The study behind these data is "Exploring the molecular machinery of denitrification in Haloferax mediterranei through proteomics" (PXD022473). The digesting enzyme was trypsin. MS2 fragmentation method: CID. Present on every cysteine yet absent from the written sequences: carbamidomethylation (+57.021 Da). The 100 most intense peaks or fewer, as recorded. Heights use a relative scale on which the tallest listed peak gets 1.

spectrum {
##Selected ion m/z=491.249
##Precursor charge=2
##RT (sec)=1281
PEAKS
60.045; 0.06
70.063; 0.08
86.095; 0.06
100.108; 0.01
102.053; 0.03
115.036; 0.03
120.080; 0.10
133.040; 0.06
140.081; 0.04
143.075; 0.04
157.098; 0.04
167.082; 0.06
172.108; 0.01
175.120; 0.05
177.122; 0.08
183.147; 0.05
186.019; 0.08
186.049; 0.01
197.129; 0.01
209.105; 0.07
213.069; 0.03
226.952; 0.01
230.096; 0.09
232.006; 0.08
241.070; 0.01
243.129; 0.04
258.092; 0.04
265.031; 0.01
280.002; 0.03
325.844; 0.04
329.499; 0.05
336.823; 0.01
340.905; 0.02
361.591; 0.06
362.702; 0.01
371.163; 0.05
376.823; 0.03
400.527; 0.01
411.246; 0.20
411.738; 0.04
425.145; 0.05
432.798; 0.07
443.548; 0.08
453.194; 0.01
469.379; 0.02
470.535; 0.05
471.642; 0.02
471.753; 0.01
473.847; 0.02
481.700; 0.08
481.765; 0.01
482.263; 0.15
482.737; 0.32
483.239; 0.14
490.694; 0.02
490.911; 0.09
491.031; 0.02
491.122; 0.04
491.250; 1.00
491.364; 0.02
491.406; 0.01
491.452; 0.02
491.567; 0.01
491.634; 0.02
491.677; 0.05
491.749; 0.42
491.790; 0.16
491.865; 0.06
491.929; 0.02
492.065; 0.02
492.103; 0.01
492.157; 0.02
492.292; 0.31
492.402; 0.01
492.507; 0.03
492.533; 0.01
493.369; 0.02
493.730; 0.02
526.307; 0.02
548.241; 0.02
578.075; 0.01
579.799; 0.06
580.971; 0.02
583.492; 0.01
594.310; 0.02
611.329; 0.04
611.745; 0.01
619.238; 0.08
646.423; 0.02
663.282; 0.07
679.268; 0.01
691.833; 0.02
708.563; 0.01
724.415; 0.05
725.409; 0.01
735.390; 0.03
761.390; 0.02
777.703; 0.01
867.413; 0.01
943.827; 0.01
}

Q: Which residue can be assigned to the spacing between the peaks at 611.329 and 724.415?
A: Subtraction gives 113.086, which matches the residue mass of leucine or isoleucine (L/I) (113.084).

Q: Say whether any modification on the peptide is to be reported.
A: No, there is none to report.

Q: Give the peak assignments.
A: 70.06 = imm. P, 86.10 = imm. L/I, 175.12 = y1, 230.10 = a2, 258.09 = b2, 411.25 = y3, 482.74 = precursor-NH3²⁺, 483.24 = precursor-NH3²⁺ M+1, 491.25 = precursor²⁺, 611.33 = y5, 724.42 = y6

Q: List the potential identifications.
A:
1) CPLEAHVR, strong

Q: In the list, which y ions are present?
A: y1, y3, y5 and y6.

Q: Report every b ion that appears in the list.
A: b2.

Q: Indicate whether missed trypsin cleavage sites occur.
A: No, none.

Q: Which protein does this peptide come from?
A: Dimethylsulfoxide reductase (dmsA, I3R6N8), residues 72 to 79; it is shared, with other genes numbering 1.